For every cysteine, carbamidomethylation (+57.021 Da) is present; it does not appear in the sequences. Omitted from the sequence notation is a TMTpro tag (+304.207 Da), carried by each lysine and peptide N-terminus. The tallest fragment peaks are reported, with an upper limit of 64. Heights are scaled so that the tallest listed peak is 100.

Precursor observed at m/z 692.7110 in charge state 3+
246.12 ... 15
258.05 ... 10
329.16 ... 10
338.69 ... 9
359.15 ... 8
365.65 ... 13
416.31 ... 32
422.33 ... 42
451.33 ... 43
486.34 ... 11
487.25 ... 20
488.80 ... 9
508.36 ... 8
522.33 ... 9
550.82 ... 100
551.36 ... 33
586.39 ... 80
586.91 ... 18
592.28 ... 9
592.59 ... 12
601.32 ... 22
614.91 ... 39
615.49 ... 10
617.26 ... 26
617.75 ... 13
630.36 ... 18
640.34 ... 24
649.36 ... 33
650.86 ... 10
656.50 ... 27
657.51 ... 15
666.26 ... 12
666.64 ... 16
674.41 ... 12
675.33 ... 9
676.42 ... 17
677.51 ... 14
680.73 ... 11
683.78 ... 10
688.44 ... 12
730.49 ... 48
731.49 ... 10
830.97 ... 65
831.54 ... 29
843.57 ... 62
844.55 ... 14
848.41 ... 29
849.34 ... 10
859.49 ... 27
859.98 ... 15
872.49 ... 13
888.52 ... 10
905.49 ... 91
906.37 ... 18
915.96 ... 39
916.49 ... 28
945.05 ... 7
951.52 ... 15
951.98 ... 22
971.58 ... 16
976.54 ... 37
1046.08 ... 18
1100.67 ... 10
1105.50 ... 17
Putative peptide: LQALIQEAGCSNAGLAR
Match probability: 99%
Formula: C81[13C]7H151N25[15N]2O28S | Mass error: -0.3 ppm | Share of listed intensity explained: 60% | Cleavages seen: 12 of 16 | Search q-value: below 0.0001 | Protein: Putative transcriptional regulator (KY5_3559c, A0A291QAQ6) | Protein positions: 15-31 | Organism: Streptomyces formicae | Precursor neutral mass: 2075.111 Da | Residues the ladder does not order: L1-I5
Marked peaks: 246.12 = y2+ | 359.15 = y3+ | 416.31 = y4+ | 422.33 = b5++ | 487.25 = y5+ | 488.80 = y10++ | 550.82 = b7++ | 586.39 = b8++ | 601.32 = y6+ | 614.91 = b9++ | 617.75 = y12++ | 688.44 = y7+ | 730.49 = b4+ or y14++ | 830.97 = b13++ | 843.57 = b5+ | 844.55 = b5+ isotope | 848.41 = y8+ | 849.34 = y8+ isotope | 859.49 = b14++ | 905.49 = y9+ | 906.37 = y9+ isotope | 915.96 = b15++ | 951.98 = b16++ | 971.58 = b6+ | 976.54 = y10+ | 1100.67 = b7+ | 1105.50 = y11+

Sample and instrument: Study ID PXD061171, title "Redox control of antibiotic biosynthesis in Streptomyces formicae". The material is from Streptomyces formicae. Recorded for this sample: material: whole-cell biomass; medium: SFM agar; time: 5 days growth. The sample was digested using trypsin. Run on Orbitrap Eclipse, fragmented with CID. Fragment masses are of low resolution, good to about 0.5 m/z.